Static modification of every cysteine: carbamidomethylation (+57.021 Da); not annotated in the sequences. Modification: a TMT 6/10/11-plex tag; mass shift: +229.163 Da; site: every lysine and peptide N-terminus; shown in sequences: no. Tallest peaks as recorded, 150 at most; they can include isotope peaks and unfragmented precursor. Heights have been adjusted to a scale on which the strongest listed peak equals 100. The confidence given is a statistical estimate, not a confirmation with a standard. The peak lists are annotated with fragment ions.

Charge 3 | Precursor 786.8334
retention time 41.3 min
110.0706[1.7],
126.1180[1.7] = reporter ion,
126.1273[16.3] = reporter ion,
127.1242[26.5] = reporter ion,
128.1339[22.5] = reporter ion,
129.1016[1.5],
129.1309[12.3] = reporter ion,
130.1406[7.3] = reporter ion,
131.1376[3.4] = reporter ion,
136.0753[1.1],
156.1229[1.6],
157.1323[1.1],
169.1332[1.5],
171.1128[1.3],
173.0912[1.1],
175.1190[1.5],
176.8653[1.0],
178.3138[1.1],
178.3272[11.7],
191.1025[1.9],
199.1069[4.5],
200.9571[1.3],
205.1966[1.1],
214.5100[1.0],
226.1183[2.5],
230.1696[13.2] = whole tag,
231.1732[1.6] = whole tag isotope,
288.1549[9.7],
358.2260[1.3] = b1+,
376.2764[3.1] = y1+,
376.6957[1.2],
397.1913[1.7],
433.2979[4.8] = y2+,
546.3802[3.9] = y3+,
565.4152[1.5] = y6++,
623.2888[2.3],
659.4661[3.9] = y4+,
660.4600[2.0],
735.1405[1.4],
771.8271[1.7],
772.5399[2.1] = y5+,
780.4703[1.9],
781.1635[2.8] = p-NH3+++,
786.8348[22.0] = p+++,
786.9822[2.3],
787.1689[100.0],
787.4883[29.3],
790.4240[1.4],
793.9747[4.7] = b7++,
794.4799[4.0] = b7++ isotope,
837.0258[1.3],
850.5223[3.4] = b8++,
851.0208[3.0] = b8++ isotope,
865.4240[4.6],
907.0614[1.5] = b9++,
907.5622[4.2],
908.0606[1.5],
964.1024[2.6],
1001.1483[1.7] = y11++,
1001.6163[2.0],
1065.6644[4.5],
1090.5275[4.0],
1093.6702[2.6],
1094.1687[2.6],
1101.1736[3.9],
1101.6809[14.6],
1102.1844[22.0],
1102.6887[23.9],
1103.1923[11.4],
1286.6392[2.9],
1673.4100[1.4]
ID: QQKEEQKIILGK, secure, 99%
Modified residues: only the fixed ones
Error: -1.4 ppm
Cleavages seen: 7 of 11
Taxon: Homo sapiens

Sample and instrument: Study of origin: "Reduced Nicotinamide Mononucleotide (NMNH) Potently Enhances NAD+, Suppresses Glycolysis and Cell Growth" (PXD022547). The sample was taken from Homo sapiens. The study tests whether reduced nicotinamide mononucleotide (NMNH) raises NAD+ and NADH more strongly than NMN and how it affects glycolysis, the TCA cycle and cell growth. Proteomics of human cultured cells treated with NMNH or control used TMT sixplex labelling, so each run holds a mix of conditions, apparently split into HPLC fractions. Conditions of this sample: material: cultured cells. Proteins were subjected to digestion with trypsin. MS instrument: Orbitrap Fusion Lumos | fragmentation: HCD.